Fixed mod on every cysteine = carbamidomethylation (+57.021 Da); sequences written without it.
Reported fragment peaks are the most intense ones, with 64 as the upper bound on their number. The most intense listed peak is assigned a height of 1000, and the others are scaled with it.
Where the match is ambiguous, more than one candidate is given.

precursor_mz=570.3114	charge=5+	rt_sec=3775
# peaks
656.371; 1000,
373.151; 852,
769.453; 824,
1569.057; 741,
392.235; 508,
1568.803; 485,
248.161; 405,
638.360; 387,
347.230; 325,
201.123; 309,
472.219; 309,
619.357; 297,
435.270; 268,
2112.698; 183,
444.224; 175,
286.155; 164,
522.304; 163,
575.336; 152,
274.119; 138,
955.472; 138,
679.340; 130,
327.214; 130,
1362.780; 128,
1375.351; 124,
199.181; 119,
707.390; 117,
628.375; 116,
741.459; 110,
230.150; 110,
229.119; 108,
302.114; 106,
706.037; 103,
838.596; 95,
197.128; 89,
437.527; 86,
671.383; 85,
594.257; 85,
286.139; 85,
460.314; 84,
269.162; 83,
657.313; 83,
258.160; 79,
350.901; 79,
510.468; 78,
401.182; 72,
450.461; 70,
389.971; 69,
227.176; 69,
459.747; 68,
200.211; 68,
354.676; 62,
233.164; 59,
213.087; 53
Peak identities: y2-H2O (230.150); y2 (248.161); b3 (327.214); y3 (347.230); y4 (460.314); y5 (575.336); a6 (628.375); b6-H2O (638.360); b6 (656.371); a7 (741.459); b7 (769.453)
Proposed peptide: GLRLESILTTHHHLDHAGGNLDLVTK (90%)
Molecular formula: C124H203N39O38
Error: +1.9 ppm
Cleavages seen: 7 of 25
Measured neutral mass: 2846.521 Da
Residues whose order the peaks leave open: G1-R3, L4-S6, L8-L21, T25-K26

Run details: The material is from Schistosoma mansoni. Sample details: material: esophageal fragment; time: adult, 45 days after mouse infection. The digesting enzyme was trypsin.